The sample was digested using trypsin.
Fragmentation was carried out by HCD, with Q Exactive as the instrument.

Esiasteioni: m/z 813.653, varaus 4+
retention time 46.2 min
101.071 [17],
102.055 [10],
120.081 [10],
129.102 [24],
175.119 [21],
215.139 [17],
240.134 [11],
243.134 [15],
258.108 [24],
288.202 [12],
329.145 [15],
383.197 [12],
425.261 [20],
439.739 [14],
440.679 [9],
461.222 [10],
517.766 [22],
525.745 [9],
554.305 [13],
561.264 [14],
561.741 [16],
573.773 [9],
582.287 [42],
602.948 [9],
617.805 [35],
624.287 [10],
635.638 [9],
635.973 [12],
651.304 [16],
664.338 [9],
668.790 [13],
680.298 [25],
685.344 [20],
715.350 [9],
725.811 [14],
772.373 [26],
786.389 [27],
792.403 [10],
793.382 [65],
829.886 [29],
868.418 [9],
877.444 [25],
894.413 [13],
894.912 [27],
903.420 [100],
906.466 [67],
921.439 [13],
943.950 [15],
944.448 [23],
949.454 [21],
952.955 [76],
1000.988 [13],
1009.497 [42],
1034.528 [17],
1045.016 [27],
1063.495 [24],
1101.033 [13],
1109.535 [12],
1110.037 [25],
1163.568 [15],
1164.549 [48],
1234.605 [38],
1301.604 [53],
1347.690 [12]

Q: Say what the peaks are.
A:
- y1 +R, 175.12
- y2 +I, 288.20
- y3 +H, 425.26
- y4 +E, 554.31
- y5 +M, 685.34
- y6 +T, 786.39
- y7 +Y, 949.45
- y8 +N, 1063.50
- y9 +T, 1164.55
- y10 +H, 1301.60
- y10++, 651.30
- y11++ +K, 715.35
- y12++ +N, 772.37
- y13++ +D, 829.89
- y14++ +F, 903.42
- y15++ +V, 952.96
- y15+++, 635.64
- y16++ +L, 1009.50
- y17++ +A, 1045.02
- y18++ +E, 1109.54
- b2 +LE, 243.13
- b6, 680.30
- b7 +L, 793.38
- b8 +I, 906.47
- b9 +Q, 1034.53
- b9++, 517.77
- b10 +E, 1163.57
- b10++, 582.29
- b11 +A, 1234.61
- b11++, 617.81
- b12 +L, 1347.69
- y14-H2O++, 894.41
- y14-NH3++, 894.91
- y15-H2O++, 943.95
- y15-NH3++, 944.45
- y16-NH3++, 1000.99
- y18-NH3++, 1101.03
- b10-NH3++, 573.77
- a2, 215.14
- internal-QE, 258.11
- internal-QEA, 329.15
- Q immonium, 101.07
- E immonium, 102.06
- F immonium, 120.08
- y15+++ M+1, 635.97
- y18++ M+1, 1110.04

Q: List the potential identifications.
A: LEGDHQLIQEALVFDNKHTNYTMEHIR
ID confidence: firm, 99%

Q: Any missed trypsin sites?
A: 1: after K17.

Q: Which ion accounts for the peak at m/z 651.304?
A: m/z 651.304 is identified as y10++, representing the last 10 residues (HTNYTMEHIR), charge 2+.